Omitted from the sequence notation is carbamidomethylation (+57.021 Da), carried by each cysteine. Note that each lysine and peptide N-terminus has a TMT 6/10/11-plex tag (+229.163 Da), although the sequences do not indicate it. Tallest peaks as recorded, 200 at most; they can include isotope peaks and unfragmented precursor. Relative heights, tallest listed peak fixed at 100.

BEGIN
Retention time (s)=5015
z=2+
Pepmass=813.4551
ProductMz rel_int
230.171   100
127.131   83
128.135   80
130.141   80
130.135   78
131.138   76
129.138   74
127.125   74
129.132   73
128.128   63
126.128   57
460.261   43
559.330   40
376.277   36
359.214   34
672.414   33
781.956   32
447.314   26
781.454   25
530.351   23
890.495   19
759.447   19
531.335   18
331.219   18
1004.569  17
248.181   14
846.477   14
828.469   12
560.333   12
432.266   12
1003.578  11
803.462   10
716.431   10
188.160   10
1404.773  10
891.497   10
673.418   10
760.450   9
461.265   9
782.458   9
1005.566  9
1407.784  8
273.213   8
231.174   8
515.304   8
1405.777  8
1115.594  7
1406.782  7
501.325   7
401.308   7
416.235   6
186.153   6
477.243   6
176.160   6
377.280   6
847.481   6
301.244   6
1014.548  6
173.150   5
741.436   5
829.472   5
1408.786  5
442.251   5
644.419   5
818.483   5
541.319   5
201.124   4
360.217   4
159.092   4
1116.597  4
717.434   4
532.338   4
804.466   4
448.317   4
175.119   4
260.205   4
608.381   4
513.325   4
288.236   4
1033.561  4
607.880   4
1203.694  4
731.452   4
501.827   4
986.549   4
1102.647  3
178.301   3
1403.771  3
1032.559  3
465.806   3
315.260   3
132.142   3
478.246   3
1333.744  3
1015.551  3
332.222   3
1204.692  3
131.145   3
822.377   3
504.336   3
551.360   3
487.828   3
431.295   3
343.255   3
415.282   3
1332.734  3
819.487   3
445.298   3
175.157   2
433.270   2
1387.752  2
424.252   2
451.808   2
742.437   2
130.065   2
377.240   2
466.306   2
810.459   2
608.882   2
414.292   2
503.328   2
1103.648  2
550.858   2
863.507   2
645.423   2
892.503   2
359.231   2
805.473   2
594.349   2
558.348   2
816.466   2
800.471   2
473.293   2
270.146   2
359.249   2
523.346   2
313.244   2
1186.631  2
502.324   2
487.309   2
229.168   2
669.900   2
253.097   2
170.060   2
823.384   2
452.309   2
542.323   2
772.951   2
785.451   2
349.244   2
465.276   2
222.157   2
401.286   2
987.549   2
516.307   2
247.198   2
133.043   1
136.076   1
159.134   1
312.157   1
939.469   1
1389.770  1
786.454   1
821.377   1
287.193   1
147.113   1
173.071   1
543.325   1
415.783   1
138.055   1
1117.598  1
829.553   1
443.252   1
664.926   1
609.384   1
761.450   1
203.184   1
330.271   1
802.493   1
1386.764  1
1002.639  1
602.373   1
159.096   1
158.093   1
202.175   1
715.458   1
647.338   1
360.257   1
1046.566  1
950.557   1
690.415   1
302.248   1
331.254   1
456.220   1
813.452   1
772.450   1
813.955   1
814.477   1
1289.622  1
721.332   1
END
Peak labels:
376.277  y1
447.314  y2
594.349  y3
359.214  b1
460.261  b2
559.330  b3
672.414  b4
759.447  b5
846.477  b6
1032.559  b7
359.249  y1-17
530.351  y3-64
716.431  y4-64
803.462  y5-64
890.495  y6-64
1003.578  y7-64
1102.647  y8-64
1203.694  y9-64
442.251  b2-18
541.319  b3-18
741.436  b5-18
828.469  b6-18
1014.548  b7-18
1115.594  b8-64
1186.631  b9-64
331.219  a1
432.266  a2
531.335  a3
644.419  a4
731.452  a5
818.483  a6
1004.569  a7
781.454  precursor-64^2
813.452  precursor^2
159.092  immonium W
230.171  cleaved tag
126.128  reporter ion
127.125  reporter ion
127.131  reporter ion
128.128  reporter ion
128.135  reporter ion
129.132  reporter ion
129.138  reporter ion
130.135  reporter ion
130.141  reporter ion
131.138  reporter ion
131.145  reporter ion
132.142  reporter ion 13C
231.174  cleaved tag 13C
332.222  a1 13C
360.217  b1 13C
377.280  y1 13C
433.270  a2 13C
443.252  b2-18 13C
448.317  y2 13C
461.265  b2 13C
532.338  a3 13C
542.323  b3-18 13C
560.333  b3 13C
645.423  a4 13C
673.418  b4 13C
717.434  y4-64 13C
742.437  b5-18 13C
760.450  b5 13C
761.450  b5 13C2
781.956  precursor-64^2 13C
782.458  precursor-64^2 13C2
804.466  y5-64 13C
805.473  y5-64 13C2
813.955  precursor^2 13C
819.487  a6 13C
829.472  b6-18 13C
847.481  b6 13C
891.497  y6-64 13C
892.503  y6-64 13C2
1005.566  a7 13C
1015.551  b7-18 13C
1033.561  b7 13C
1103.648  y8-64 13C
1116.597  b8-64 13C
1117.598  b8-64 13C2
1204.692  y9-64 13C
Sequences that fit:
1. ETVLSSWM[Oxidation]AK, probability 99%
Modified residues: oxidation on M8
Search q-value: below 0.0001
From protein: Calcium-dependent secretion activator 1 (Cadps, Q80TJ1)
Species: Mus musculus

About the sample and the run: Source species: Mus musculus. Experimental condition: material: spinal cord, Triton X-100 insoluble fraction; extract: 0.5% Triton X-100 insoluble fraction. The digesting enzyme was trypsin. Mass spectrometer used: Orbitrap Fusion Lumos.